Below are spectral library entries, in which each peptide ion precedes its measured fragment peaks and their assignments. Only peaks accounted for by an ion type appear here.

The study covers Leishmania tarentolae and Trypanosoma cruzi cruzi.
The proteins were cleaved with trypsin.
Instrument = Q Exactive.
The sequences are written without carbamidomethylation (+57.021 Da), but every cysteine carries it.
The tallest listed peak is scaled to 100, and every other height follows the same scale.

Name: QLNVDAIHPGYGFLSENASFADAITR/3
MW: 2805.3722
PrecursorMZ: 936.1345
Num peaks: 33
214.15 72 a2
224.14 18 b2-H2O
225.12 18 b2-NH3
235.12 15 internal-HP
242.15 37 b2
276.17 22 y2
286.14 11 internal-VDA
338.18 16 b3-H2O
339.17 47 b3-NH3
356.19 22 b3
400.18 11 internal-NVDA
438.23 18 b4-NH3
460.29 33 y4
552.27 11 b5-H2O
553.26 13 b5-NH3
575.31 19 y5
623.32 11 b6-H2O
624.30 13 b6-NH3
646.35 31 y6
736.40 13 b7-H2O
793.42 44 y7
862.45 14 y8-H2O
873.46 22 b8-H2O
874.44 14 b8-NH3
880.45 100 y8
891.48 11 b8
951.49 37 y9
1065.53 36 y10
1194.58 16 y11
1281.60 40 y12
1283.12 19 y24++
1395.67 30 b13-NH3
1915.93 43 y18
Estimated confidence: secure, 99%